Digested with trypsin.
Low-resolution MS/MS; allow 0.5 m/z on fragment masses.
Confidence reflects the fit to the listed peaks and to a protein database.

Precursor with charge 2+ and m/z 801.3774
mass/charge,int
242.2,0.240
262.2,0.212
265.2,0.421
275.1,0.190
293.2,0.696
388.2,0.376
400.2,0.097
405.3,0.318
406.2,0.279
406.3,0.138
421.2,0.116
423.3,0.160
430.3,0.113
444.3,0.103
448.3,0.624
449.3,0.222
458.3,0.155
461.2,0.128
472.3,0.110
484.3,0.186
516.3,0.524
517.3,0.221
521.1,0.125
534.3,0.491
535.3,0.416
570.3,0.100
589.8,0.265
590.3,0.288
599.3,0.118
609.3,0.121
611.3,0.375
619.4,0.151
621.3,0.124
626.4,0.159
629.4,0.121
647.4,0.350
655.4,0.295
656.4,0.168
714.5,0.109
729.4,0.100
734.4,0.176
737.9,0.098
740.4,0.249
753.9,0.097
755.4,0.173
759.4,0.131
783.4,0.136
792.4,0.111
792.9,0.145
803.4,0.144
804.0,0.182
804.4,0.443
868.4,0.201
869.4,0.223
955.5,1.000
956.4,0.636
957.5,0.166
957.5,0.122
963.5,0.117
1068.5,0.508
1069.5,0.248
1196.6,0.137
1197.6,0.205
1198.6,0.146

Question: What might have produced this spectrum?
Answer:
1) EYIQLSQEYWDK, 0.99

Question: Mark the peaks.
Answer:
m/z 262.2: y2
m/z 265.2: a2
m/z 275.1: b2-H2O
m/z 293.2: b2
m/z 388.2: b3-H2O
m/z 406.2: b3
m/z 430.3: y3-H2O
m/z 448.3: y3
m/z 449.3: y3 isotope
m/z 516.3: b4-H2O
m/z 534.3: b4
m/z 611.3: y4
m/z 619.4: a5
m/z 629.4: b5-H2O
m/z 647.4: b5
m/z 655.4: y10++
m/z 734.4: b6
m/z 740.4: y5
m/z 792.4: precursor-H2O++
m/z 868.4: y6
m/z 955.5: y7
m/z 956.4: y7 isotope
m/z 963.5: a8
m/z 1068.5: y8
m/z 1069.5: y8 isotope
m/z 1196.6: y9

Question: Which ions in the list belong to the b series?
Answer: b2, b3, b4, b5 and b6.

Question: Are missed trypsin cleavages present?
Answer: None present.